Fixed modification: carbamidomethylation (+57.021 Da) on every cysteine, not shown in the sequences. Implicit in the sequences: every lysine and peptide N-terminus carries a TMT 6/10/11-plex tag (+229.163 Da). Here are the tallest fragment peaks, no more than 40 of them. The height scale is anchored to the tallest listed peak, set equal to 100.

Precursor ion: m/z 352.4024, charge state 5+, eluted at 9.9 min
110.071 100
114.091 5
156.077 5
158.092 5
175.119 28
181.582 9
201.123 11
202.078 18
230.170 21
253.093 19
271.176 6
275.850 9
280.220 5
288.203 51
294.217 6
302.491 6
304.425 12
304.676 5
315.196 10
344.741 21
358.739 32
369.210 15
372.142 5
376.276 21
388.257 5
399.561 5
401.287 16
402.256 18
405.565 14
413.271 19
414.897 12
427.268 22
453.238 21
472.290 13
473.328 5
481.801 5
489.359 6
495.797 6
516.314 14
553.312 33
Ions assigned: 175.12: y1+ +R, 288.20: y2+ +I, 401.29: y3+ +I, 516.31: y4+ +D, 453.24: y7++ +HDH, 302.49: y7+++, 294.22: b1++ +K, 358.74: b2++ +E, 427.27: b3++ +H, 495.80: b4++ +H, 553.31: b5++ +D, 369.21: b5+++, 414.90: b6+++ +H, 158.09: y1-NH3+, 271.18: y2-NH3+, 253.09: internal HD, 110.07: H immonium, 230.17: whole tag
First choice: KEHHDHDIIR
Chance of being right: 99%
Chemical formula: C71[13C]8H126N22[15N]2O21
Matched intensity: 65%
Cleavages seen: 9 of 9
Cleavage: one end was not made by the enzyme

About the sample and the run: Sample origin: Chryseobacterium sp. P567. Sample conditions: strain: WX1; material: cells; time: 24 h; medium: doxycycline degradation medium. For digestion, trypsin was used. The peptide ions were fragmented by HCD; the mass spectrometer was Orbitrap Exploris 480.